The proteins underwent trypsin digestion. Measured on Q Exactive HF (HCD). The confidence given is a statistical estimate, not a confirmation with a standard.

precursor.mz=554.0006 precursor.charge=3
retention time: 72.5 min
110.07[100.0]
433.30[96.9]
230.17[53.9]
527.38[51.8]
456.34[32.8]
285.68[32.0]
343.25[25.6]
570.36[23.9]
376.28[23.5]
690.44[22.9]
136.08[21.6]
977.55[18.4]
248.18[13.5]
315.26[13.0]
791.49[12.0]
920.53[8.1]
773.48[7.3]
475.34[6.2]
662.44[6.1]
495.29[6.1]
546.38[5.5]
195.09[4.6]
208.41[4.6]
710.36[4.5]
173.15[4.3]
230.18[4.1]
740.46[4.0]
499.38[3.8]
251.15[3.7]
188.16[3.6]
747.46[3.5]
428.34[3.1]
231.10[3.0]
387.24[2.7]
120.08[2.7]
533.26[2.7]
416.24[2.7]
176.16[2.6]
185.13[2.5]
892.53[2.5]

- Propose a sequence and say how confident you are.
  (+229.16)-ILAYTEGLHGK(+229.16) (prob. 99%)

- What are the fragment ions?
  110.07 -> imm H | 136.08 -> imm Y | 185.13 -> internal-LA | 195.09 -> internal-HG | 230.17 -> cleaved tag | 231.10 -> internal-TE | 251.15 -> internal-LH | 285.68 -> y3++ | 315.26 -> a1 | 343.25 -> b1 | 376.28 -> y1 | 428.34 -> a2 | 433.30 -> y2 | 456.34 -> b2 | 499.38 -> a3 | 527.38 -> b3 | 570.36 -> y3 | 662.44 -> a4 | 690.44 -> b4 | 740.46 -> y5 | 773.48 -> b5-H2O | 791.49 -> b5 | 892.53 -> a6 | 920.53 -> b6 | 977.55 -> b7

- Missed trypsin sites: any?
  No missed sites.

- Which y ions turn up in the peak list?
  y1, y2, y3 and y5.

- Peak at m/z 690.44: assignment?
  m/z 690.44 is due to b4, that is, the first 4 residues (ILAY), charge 1+.